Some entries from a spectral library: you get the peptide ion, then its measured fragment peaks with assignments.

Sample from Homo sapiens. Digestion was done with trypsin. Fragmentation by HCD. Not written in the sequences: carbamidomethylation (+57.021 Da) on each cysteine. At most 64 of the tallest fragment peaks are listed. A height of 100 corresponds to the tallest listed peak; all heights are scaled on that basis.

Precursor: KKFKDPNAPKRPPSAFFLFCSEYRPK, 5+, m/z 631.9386
120.081   100 "imm F" / 690.727   45 "b18+++" / 779.405   41 "y6+"
129.102   35 "b2++" / 653.032   33 "b17+++" / 133.043   25 "imm C(cam)"
939.436   24 "y7+" / 563.330   22 "y4+" / 628.328   17
628.734   16 "prec-NH3^5 13C" / 628.935   15 "prec-NH3^5 13C2" / 628.077   14
470.222   13 "y7++" / 979.044   13 "b17++" / 604.010   12 "b16+++"
692.372   12 "y5+" / 757.898   12 / 739.750   12 "b19+++"
725.874   11 / 647.387   11 "b5+" / 1035.586   11 "b18++"
628.533   10 "prec-NH3^5" / 543.756   9 "y8++" / 757.646   9
629.135   8 "prec-NH3^5 13C3" / 743.054   8 "y18+++" / 390.206   8 "y6++"
685.053   7 / 647.691   7 / 726.123   7
643.701   7 / 1086.502   7 "y8+" / 905.512   6 "b16++"
465.264   6 "b8++" / 712.396   6 / 681.396   6
165.102   5 / 725.624   5 / 763.090   5
244.166   5 "y2+" / 971.537   4 / 629.379   4 "b5-H2O+"
731.370   4 / 837.099   4 "y21+++" / 400.267   4 "y3+"
571.332   4 / 116.017   4 / 103.055   4
102.055   4 "imm E" / 136.076   4 "imm Y" / 761.396   3 "y6-H2O+"
753.642   3 / 610.135   3 / 644.863   3
656.355   3 / 205.097   3 / 257.197   3 "b2+"
875.438   3 "y22+++" / 655.853   3 / 626.794   3
914.996   3 / 282.169   3 "y4++" / 907.487   3
647.349   3
ID confidence: high, 99%

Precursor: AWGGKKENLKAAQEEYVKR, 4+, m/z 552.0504
650.026   100 "y17+++" / 547.826   73 / 547.575   69
129.102   67 / 230.129   36 "a2+" / 543.322   34
187.087   31 / 543.572   27 / 258.124   27 "b2+"
655.392   26 / 132.081   22 / 543.072   21
534.542   21 "y18++++ 13C" / 565.346   20 "y4+" / 655.057   19
175.119   17 "y1+" / 534.293   16 "y18++++" / 215.139   15
644.354   15 / 547.285   12 "y9++" / 402.283   12 "y3+"
654.891   11 / 102.055   11 "imm E" / 136.076   11 "imm Y"
694.389   11 "y5+" / 530.286   10 / 823.431   10 "y6+"
644.021   10 / 530.035   10 / 283.177   10 "y4++"
712.052   9 "y18+++" / 147.113   9 / 458.753   8
159.092   8 "imm W" / 611.333   8 "y10++" / 487.771   8 "y17++++"
488.022   8 "y17++++ 13C" / 681.062   7 / 687.066   7
130.065   7 / 715.871   7 / 303.214   7 "y2+"
338.693   7 "y5-H2O++" / 347.698   7 "y5++" / 130.086   7
197.129   7 / 631.019   7 "y16+++" / 533.938   6
853.467   6 "y14++" / 718.939   6 / 751.411   6
649.386   6 / 510.268   6 / 756.402   5 "b14++"
590.371   5 / 538.817   5 / 789.419   5 "y13++"
539.066   5 / 533.770   5 / 101.071   5 "imm Q"
820.924   5 "b15++" / 428.256   5 / 645.887   5
511.768   5 "y8++"
ID confidence: high, 99%